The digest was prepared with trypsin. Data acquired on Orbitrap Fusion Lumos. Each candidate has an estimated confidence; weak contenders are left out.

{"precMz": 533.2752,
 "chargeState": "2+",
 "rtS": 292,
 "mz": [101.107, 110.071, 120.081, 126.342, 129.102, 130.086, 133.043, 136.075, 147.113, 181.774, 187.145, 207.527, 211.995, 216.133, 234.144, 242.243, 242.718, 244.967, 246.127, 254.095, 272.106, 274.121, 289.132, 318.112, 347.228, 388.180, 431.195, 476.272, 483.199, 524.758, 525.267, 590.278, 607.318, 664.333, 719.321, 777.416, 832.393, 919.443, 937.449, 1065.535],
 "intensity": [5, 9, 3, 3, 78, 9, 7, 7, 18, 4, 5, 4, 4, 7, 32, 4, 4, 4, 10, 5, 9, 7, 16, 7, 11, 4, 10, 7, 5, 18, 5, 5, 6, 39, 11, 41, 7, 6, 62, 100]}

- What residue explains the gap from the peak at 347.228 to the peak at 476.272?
  The residue mass of glutamate (E) is 129.043, which matches the gap of 129.044.

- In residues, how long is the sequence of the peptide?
  9 residues in total.

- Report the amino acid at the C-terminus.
  It is lysine (K).

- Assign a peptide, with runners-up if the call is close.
  1. KC[Carbamidomethyl]IGMELSK (confidence 99%)

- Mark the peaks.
  - 147.113: y_1
- 234.144: y_2
- 347.228: y_3
- 476.272: y_4
- 664.333: y_6
- 777.416: y_7
- 937.449: y_8
- 289.132: b_2
- 590.278: b_5
- 719.321: b_6
- 919.443: b_8
- 129.102: y_1-H2O
- 130.086: y_1-NH3
- 216.133: y_2-H2O
- 272.106: b_2-NH3
- 101.107: a_1
- 524.758: precursor-NH3^2
- 1065.535: precursor
- 246.127: internal C[Carbamidomethyl]I-CO
- 274.121: internal C[Carbamidomethyl]I
- 318.112: internal GME
- 431.195: internal IGME
- 133.043: imm C(cam)

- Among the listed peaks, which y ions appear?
  y1, y2, y3, y4, y6, y7 and y8.